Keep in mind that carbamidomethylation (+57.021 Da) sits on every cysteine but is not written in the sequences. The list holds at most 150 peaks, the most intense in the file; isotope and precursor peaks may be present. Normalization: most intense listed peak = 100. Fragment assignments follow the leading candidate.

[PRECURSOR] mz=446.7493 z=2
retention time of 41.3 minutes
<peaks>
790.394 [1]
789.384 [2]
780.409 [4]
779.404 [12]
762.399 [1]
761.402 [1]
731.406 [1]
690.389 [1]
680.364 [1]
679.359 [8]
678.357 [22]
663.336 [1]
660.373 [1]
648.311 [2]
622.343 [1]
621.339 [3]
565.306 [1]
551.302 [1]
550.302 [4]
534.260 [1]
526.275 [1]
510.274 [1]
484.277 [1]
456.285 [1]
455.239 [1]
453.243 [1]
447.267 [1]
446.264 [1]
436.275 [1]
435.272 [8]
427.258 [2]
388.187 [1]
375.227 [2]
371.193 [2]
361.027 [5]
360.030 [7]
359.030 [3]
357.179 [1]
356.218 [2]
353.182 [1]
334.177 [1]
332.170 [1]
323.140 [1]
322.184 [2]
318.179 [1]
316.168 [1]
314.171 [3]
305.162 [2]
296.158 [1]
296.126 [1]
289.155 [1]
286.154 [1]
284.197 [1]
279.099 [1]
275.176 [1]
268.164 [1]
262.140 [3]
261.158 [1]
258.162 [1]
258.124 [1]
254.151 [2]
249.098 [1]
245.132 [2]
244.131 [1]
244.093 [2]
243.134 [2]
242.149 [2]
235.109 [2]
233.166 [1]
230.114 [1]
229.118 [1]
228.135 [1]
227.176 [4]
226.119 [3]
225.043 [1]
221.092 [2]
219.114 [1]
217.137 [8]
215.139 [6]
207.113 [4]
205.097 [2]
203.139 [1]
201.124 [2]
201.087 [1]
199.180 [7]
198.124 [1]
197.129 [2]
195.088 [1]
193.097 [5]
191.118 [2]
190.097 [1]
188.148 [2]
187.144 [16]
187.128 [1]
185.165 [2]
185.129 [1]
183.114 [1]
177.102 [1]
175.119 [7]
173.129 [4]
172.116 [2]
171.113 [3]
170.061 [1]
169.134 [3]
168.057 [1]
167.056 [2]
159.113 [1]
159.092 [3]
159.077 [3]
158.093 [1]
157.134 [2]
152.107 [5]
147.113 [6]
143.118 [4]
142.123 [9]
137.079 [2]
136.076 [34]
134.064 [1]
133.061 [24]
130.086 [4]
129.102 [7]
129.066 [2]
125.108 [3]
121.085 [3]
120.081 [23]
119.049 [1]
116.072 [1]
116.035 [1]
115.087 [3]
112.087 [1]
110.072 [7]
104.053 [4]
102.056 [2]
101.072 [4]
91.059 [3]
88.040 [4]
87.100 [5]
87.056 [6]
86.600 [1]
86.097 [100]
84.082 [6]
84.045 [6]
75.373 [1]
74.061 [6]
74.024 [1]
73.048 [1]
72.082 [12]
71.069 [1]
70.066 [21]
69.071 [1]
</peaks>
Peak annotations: 175.119 -> y1 +R, 322.184 -> y2 +F, 435.272 -> y3 +L, 550.302 -> y4 +D, 621.339 -> y5 +A, 678.357 -> y6 +G, 779.404 -> y7 +T, 215.139 -> b2 +LT, 158.093 -> y1-17, 305.162 -> y2-17, 761.402 -> y7-18, 197.129 -> b2-18, 254.151 -> b3-18, 187.144 -> a2, 101.072 -> internal GA-28, 129.066 -> internal GA, 159.077 -> internal TG, 201.124 -> internal DL-28, 229.118 -> internal DL, 230.114 -> internal TGA, 233.166 -> internal LF-28, 244.093 -> internal GAD, 261.158 -> internal LF, 357.179 -> internal GADL, 74.061 -> imm. T, 86.097 -> imm. L/I, 88.040 -> imm. D, 112.087 -> imm. R-17, 120.081 -> imm. F, 87.100 -> imm. L/I isotope, 121.085 -> imm. F isotope, 188.148 -> a2 isotope, 436.275 -> y3 isotope, 551.302 -> y4 isotope, 622.343 -> y5 isotope, 679.359 -> y6 isotope, 680.364 -> y6 2nd isotope, 762.399 -> y7-18 isotope, 780.409 -> y7 isotope
Proposed sequence: LTGADLFR
Chance of being right: 99%
Mods: none
Theoretical neutral mass: 891.4814 Da
Precursor error: +2.9 ppm
Bond coverage: 7 of 7
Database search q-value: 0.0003
Observed mass: 891.484 Da
Residues the ladder does not order: none

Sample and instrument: The enzyme used for digestion was trypsin. Which fragmentation method? HCD.